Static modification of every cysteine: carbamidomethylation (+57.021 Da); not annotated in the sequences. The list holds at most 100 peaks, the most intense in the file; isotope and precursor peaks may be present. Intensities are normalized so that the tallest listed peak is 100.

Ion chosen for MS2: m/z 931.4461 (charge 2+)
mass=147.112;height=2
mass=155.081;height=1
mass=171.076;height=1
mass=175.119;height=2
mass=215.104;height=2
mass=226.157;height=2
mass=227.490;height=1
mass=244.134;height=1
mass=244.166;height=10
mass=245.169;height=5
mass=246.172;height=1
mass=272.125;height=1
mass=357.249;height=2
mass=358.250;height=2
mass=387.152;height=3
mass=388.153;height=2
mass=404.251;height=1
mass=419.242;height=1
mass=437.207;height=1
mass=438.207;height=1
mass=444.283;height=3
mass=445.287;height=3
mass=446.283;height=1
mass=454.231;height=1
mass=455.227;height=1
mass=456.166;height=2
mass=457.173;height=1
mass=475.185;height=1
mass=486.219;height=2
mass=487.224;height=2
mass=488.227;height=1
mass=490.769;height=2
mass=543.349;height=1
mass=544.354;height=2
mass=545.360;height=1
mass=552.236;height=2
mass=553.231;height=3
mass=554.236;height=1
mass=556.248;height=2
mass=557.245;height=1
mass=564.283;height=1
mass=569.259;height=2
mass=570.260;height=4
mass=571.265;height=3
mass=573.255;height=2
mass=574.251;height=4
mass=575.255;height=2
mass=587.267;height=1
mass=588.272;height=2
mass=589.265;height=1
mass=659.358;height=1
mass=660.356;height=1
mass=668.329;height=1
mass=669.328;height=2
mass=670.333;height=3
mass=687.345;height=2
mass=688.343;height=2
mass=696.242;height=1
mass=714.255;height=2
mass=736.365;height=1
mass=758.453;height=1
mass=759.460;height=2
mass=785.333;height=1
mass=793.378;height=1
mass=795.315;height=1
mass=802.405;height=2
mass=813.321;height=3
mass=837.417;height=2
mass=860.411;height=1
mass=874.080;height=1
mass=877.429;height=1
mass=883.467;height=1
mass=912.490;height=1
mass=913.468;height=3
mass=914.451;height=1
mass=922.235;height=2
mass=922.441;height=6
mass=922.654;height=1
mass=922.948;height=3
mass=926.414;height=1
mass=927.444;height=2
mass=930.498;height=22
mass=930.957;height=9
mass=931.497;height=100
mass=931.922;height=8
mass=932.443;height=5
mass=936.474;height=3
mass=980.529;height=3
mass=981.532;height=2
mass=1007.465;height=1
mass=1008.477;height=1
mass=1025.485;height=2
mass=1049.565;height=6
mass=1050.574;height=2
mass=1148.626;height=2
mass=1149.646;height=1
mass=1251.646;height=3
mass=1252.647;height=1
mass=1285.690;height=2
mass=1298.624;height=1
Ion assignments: 147.11 -> y1; 404.25 -> y4; 564.28 -> y5; 736.37 -> y7; 837.42 -> y8; 936.47 -> y9; 1049.57 -> y10; 1148.63 -> y11; 1285.69 -> y12; 802.41 -> y15²⁺; 714.26 -> b6; 813.32 -> b7; 926.41 -> b8; 1025.49 -> b9; 1298.62 -> b12; 696.24 -> b6-H2O; 795.32 -> b7-H2O; 1007.47 -> b9-H2O; 922.44 -> parent-H2O²⁺; 456.17 -> int(GCTH); 457.17 -> int(GCTH) M+1; 922.95 -> parent-H2O²⁺ M+1; 1008.48 -> b9-H2O M+1; 1050.57 -> y10 M+1
Proposed peptides:
- EEGCTHVIVTTACGSLK 99%
PTMs: only the fixed ones; Calculated mass: 1860.8710 Da; Explained intensity: 15%; Cleavages seen: 10 of 16; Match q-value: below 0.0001; Protein: S-methyl-5'-thioadenosine phosphorylase (MTAP, Q3MHF7); Position in protein: 83-99; Species: Bos taurus; Precursor neutral mass: 1860.878 Da; Order not shown by the fragments: G3-T5, T11-A12, G14-L16

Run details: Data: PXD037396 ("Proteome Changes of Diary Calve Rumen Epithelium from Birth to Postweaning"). Origin (species): Bos taurus. The sample: strain: Holstein; material: rumen epithelium. Protease: trypsin. Instrument: Q Exactive HF (fragmentation by HCD).